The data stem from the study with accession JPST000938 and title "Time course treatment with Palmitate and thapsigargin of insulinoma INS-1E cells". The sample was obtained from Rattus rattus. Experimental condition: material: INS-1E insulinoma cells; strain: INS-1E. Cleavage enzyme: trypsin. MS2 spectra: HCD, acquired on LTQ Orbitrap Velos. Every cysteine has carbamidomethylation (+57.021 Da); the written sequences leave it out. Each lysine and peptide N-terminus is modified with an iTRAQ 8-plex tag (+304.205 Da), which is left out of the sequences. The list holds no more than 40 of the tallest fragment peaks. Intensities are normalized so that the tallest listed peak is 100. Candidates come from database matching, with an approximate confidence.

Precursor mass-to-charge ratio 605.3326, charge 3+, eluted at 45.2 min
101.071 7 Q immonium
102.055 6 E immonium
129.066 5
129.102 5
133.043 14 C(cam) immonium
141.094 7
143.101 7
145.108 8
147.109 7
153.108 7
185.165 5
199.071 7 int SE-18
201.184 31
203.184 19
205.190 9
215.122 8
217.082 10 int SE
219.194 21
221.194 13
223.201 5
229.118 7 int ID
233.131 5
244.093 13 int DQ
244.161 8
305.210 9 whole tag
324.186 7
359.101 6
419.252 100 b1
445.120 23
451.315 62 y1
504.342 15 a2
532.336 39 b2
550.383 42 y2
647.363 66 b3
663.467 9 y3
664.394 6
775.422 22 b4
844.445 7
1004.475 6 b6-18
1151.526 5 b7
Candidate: NIDQCSEIVK
Confidence in the match: high
Modifications: only the fixed ones
Elemental formula: C63[13C]14H132N20[15N]2O25S
Calculated mass: 1812.9865 Da
Matched intensity: 67%
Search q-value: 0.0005
From protein: DNA repair protein RAD50 (Rad50, Q9JIL8)
Position in protein: 1292-1301